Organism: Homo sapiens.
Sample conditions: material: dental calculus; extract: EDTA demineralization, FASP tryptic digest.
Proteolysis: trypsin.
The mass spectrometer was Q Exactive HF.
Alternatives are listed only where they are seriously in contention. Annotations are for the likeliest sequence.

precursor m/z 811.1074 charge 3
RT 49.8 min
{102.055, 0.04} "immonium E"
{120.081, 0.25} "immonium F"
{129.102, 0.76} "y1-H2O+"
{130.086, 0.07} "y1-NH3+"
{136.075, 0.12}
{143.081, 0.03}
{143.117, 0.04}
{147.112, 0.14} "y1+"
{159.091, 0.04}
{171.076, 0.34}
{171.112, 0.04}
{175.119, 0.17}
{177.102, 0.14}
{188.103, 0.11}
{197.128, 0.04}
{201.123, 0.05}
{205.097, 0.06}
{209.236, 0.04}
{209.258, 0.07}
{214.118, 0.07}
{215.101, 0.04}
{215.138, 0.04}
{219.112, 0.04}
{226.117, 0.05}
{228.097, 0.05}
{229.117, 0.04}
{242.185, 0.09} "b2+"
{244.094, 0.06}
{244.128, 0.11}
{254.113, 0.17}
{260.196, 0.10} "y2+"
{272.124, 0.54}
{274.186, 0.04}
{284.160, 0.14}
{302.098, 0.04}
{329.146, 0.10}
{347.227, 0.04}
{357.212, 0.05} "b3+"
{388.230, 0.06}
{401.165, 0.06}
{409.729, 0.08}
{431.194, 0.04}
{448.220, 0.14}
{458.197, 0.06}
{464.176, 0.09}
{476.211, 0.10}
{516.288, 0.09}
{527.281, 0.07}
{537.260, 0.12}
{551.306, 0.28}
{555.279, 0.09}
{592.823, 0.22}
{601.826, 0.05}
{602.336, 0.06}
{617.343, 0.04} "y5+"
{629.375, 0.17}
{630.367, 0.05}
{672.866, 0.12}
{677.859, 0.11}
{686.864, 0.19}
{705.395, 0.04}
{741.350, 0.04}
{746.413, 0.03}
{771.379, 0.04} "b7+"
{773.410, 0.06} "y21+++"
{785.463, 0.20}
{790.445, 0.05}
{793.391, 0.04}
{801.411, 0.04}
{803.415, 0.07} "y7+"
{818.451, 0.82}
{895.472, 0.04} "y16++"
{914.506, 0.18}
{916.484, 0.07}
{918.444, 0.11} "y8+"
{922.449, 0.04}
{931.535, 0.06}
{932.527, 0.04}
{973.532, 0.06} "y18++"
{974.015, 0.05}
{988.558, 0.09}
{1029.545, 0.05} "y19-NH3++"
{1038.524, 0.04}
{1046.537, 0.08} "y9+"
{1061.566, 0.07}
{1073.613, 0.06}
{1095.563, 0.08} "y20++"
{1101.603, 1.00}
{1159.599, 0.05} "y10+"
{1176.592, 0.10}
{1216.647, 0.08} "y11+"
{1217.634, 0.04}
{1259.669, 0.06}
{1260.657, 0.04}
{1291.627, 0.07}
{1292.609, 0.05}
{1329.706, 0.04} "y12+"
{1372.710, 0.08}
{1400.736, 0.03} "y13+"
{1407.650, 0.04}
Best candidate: LKDEGVELFAIGIKN[Deamidated]ADEVELK
Conf.: 0.90
Modifications: deamidation on N15
Theoretical neutral mass: 2430.2894 Da
Precursor mass error: +4.5 ppm
Backbone bonds with an ion: 16 of 21
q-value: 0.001
Protein match: Collagen alpha-1(XII) chain (COL12A1, Q99715)
Residues: 1323-1344
Protein's organism: Homo sapiens
Observed mass: 2430.300 Da
Order not fixed by the main ion series: G5-V6, L8-F9, A16-D17, E18-E20